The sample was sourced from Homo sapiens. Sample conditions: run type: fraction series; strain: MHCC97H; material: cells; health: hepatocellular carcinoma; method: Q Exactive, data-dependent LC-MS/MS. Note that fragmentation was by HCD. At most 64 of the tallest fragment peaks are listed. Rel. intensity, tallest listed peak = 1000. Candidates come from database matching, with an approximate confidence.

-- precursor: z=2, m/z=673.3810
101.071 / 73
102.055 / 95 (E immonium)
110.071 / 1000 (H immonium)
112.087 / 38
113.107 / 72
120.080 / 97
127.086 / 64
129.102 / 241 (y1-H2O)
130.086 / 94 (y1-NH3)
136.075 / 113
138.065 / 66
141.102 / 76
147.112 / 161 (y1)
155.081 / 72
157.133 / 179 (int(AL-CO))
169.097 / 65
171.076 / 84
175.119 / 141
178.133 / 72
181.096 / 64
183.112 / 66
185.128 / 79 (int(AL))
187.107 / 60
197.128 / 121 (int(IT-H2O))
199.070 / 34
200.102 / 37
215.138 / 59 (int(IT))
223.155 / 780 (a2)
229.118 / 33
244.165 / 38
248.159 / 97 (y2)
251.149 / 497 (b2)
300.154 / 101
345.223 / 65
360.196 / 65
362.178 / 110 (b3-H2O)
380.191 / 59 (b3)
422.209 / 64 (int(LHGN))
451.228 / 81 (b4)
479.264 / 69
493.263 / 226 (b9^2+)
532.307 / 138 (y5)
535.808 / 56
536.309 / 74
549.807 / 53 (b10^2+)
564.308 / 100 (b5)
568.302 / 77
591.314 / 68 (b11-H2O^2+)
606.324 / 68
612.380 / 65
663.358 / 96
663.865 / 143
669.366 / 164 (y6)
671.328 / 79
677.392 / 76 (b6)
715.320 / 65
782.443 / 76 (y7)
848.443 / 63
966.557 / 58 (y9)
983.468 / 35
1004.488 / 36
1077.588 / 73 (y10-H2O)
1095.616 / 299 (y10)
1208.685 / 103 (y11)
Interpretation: HIEALLHGNITK, 99%
Calculated monoisotopic mass: 1344.7514 Da
Error: -2.9 ppm
Protein match: Insulin-degrading enzyme (IDE, P14735)
Protein positions: 724-735
Neutral mass: 1344.747 Da